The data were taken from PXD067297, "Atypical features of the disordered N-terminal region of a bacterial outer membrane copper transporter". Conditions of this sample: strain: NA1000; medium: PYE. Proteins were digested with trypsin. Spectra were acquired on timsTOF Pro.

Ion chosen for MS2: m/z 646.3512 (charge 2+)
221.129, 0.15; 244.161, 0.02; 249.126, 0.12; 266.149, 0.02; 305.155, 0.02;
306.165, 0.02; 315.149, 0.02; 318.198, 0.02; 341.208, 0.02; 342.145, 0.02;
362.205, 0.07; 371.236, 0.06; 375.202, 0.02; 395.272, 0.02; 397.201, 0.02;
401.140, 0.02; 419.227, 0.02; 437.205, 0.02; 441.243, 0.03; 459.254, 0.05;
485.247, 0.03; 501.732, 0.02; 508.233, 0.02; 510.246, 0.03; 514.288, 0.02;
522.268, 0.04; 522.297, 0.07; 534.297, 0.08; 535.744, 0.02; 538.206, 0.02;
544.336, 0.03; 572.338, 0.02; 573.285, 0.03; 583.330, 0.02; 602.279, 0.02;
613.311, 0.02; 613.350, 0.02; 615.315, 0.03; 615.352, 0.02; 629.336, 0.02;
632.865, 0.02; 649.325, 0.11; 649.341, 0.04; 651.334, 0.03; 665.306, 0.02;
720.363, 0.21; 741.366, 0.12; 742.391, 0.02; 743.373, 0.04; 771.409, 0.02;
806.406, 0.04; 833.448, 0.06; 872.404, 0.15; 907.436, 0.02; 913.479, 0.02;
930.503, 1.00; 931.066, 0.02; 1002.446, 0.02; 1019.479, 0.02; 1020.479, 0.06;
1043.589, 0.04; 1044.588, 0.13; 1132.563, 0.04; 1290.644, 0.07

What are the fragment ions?
m/z 221.129: a2
m/z 249.126: b2
m/z 362.205: b3
m/z 371.236: y3
m/z 441.243: b4-H2O
m/z 459.254: b4
m/z 522.297: y9++
m/z 534.297: y4
m/z 572.338: b5
m/z 649.325: y5
m/z 720.363: y6
m/z 833.448: y7
m/z 913.479: y8-NH3
m/z 930.503: y8
m/z 1043.589: y9

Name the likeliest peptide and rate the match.
TFLPIADYPVR
Posterior probability: 0.99

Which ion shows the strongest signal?
The peak at m/z 930.503 belongs to y8, i.e. the last 8 residues (PIADYPVR), charge 1+.

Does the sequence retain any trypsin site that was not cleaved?
Count: 0.